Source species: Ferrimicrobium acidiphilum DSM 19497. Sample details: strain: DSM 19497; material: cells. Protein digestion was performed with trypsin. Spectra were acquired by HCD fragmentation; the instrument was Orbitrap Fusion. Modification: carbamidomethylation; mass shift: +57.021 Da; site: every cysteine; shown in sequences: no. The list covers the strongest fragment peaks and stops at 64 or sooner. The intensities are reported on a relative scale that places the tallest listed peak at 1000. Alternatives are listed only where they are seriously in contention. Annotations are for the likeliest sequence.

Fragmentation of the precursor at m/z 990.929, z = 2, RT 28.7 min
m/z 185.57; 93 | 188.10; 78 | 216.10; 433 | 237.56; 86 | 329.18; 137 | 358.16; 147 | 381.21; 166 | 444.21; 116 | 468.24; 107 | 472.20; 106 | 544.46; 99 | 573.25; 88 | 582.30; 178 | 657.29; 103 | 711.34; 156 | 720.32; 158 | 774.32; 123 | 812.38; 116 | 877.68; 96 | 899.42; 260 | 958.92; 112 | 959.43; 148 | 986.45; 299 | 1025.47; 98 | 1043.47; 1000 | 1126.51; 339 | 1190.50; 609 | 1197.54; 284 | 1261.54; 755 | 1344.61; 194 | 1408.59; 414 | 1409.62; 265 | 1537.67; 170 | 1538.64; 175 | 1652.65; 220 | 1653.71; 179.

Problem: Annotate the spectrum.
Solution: a2 at 188.10, b2 at 216.10, b3 at 329.18, LDE internal at 358.16, y3 at 381.21, b4 at 444.21, y4 at 468.24, NLDE internal at 472.20, b5 at 573.25, y5 at 582.30, y6 at 711.34, b6 at 720.32, b7-NH3 at 774.32, y7 at 812.38, y8 at 899.42, y9 at 986.45, y10-H2O at 1025.47, y10 at 1043.47, y11-CH4SO at 1126.51, y11 at 1190.50, y12-CH4SO at 1197.54, y12 at 1261.54, y13-CH4SO at 1344.61, y13 at 1408.59, y14 at 1537.67, y15 at 1652.65

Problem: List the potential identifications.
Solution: TNLDEFAM[Oxidation]GSSTENSAYK
ID confidence: very strong

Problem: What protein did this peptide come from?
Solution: Glutamyl-tRNA(Gln) amidotransferase subunit A (gatA1, A0A0D8FW34), residues 124 to 141.